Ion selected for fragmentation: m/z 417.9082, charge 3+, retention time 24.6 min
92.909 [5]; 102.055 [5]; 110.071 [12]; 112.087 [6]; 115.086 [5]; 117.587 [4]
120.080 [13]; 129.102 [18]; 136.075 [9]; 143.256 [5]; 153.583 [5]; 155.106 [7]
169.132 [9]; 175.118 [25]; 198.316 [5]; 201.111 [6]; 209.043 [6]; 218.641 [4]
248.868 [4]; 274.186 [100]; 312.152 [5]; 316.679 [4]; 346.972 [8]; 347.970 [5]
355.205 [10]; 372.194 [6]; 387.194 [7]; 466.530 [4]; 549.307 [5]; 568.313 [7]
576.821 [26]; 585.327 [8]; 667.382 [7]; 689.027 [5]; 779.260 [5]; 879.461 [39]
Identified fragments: y1 +R at 175.118; y2 +V at 274.186; y5 +PVD at 585.327; y11^2+ at 576.821; b6 at 568.313; b7 +V at 667.382; a2 at 129.102; int(PVD) at 312.152; int(TRP) at 355.205; int(GGTR) at 372.194; immonium R-NH3 at 112.087
Match: VGGTRPVPVDVR, 0.90
Mods: none
Chemical formula: C54H94N18O16
Share of listed intensity explained: 54%
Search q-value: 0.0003
Protein match: Nif-specific regulatory protein NifA (nifA, A0A0K2GIZ6)
Position in protein: 322-333
Taxon: Nitrospira moscoviensis

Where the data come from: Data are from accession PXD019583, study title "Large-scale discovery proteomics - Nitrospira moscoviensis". Sampled organism(s): Nitrospira moscoviensis. Experimental condition: run type: fraction series; strain: M-1; genome: NZ_CP011801.1; material: cells; medium: NOB mineral salts medium with nitrite; setting: membrane bioreactor, steady state; extract: soluble protein fraction, high pH reversed-phase fractionated; fraction: high pH fraction 5. The sample was digested using trypsin. Acquisition was done on Q Exactive.